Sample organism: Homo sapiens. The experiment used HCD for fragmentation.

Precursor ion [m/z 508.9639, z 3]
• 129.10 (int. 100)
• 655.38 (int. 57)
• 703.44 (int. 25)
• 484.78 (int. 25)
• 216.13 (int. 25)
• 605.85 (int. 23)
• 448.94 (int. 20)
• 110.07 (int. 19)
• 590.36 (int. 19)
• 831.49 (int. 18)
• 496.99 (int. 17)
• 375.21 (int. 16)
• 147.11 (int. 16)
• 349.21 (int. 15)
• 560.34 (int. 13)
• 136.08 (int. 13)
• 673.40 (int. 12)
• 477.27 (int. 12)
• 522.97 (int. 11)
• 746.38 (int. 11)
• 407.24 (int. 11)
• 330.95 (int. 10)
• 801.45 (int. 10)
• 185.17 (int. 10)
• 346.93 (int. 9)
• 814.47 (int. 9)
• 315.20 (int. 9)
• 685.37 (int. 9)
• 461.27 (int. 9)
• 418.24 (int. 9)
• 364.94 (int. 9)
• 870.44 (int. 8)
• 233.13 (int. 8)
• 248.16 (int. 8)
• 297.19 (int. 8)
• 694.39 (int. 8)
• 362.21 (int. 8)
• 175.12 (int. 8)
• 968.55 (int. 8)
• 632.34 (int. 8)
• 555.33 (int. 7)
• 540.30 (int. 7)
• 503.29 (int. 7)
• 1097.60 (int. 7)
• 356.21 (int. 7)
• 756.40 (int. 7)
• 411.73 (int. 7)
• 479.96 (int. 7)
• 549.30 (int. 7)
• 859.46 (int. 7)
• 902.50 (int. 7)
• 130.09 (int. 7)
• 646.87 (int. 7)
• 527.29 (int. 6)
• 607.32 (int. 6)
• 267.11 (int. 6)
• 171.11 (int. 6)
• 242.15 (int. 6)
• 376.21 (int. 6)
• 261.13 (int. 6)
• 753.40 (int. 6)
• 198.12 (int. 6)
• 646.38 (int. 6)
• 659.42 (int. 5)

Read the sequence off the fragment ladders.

The precursor appears at m/z 508.9639 with charge 3+; its neutral mass is 1523.870 Da.

y series, read from the C-terminus, starting from water plus a proton (19.018):
y1 147.11: +128.09 = K
y2 248.16: +101.05 = T
y3 349.21: +101.05 = T
y4 477.27: +128.06 = Q
y5 590.36: +113.09 = L/I
y6 703.44: +113.08 = L/I
y7 831.49: +128.05 = Q
y8 968.55: +137.06 = H
y9 1097.60: +129.05 = E
Final y -> MH+: 427.28 = an unread stretch

b series read N-terminus first; origin at a proton (1.007):
b2 216.13: +215.12 = perhaps K + S (order unknown)
b3 315.20: +99.07 = V
b? 694.39: +379.19 = an unread stretch

Between the cleavages of b 315.20 and y 1097.60, by the precursor mass: 113.08 = L/I

Combined: [215.12 Da]VLEHQLLQTTK. These steps give only the mass of each gap. L is written for L/I.

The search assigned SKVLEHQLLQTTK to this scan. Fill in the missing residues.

215.12 Da is SK, whose residues add up to 215.127.
Its calculated mass is 1523.867 Da, and the precursor gives 1523.870.

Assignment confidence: 0.99
Peak labels: immonium H (110.07) | y(1)-H2O (129.10) | y(1)-NH3 (130.09) | y(1) (147.11) | b(2)-H2O (198.12) | b(2) (216.13) | int. QL (242.15) | y(2) (248.16) | int. EH (267.11) | b(3)-H2O (297.19) | b(3) (315.20) | y(3) (349.21) | y(7)-H2O^2 (407.24) | b(7)^2 (411.73) | y(4) (477.27) | y(8)^2 (484.78) | prec-NH3^3 (503.29) | b(5)-NH3 (540.30) | y(9)^2 (549.30) | y(5) (590.36) | y(10)^2 (605.85) | y(11)-H2O^2 (646.38) | y(11)-NH3^2 (646.87) | y(11)^2 (655.38) | b(6) (694.39) | y(6) (703.44) | y(7)-NH3 (814.47) | y(7) (831.49) | y(8) (968.55) | y(9) (1097.60)